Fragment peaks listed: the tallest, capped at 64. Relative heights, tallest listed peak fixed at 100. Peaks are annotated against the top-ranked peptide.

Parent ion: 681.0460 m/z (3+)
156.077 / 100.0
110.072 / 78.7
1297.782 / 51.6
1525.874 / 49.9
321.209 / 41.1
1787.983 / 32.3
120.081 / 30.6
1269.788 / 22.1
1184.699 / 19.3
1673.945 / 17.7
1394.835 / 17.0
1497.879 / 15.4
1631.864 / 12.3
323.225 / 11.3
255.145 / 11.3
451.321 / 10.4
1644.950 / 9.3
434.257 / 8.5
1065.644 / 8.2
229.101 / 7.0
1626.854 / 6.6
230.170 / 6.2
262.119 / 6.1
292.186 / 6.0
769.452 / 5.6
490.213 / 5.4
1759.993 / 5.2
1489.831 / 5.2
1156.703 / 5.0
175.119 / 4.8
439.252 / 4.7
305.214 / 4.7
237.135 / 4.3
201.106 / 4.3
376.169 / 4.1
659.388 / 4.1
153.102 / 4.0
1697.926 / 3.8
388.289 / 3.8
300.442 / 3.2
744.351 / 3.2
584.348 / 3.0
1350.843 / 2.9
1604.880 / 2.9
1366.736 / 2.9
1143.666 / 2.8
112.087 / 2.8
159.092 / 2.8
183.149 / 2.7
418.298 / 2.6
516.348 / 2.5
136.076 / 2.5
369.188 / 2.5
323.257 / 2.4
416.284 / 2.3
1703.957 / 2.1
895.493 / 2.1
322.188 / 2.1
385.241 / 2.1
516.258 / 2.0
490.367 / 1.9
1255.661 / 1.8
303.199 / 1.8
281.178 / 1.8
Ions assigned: 156.077 (y1 +H); 255.145 (y2 +V); 369.188 (y3 +N); 516.258 (y4 +F); 744.351 (y6 +PM); 1255.661 (y11); 434.257 (b1 +[+304.2071]-E); 1184.699 (b8); 1297.782 (b9 +L); 1394.835 (b10 +P); 1525.874 (b11 +M); 237.135 (y2-H2O); 769.452 (b4-NH3); 1065.644 (b7-H2O); 1156.703 (a8); 1269.788 (a9); 1497.879 (a11); 201.106 (PM-CO internal); 229.101 (PM internal); 262.119 (FN internal); 376.169 (PMF internal); 490.213 (PMFN internal); 110.072 (H immonium); 112.087 (R-NH3 immonium); 120.081 (F immonium); 305.214 (whole tag)
What it could be:
1) [+304.2071]-EVPRPLSTLPMFNVH (99%)
Mods: a TMTpro tag on the N-terminus | Chemical formula: C87[13C]7H150N22[15N]2O24S | Calculated mass: 2040.1151 Da | Precursor error: +0.5 ppm | Matched intensity: 66% | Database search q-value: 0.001 | Source protein: Alpha-sarcoglycan (SGCA, Q16586) | Position in protein: 352-366 | Organism: Homo sapiens | Residues whose order the peaks leave open: V2-R4, P5-T8

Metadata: Species: Homo sapiens. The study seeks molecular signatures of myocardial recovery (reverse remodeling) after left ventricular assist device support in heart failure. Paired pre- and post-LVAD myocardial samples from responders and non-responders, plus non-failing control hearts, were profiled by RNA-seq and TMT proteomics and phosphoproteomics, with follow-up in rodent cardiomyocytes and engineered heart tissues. Protease used: trypsin. Recorded on Q Exactive HF-X. Where isotope peaks gave a fragment's charge, it was converted to its singly charged m/z.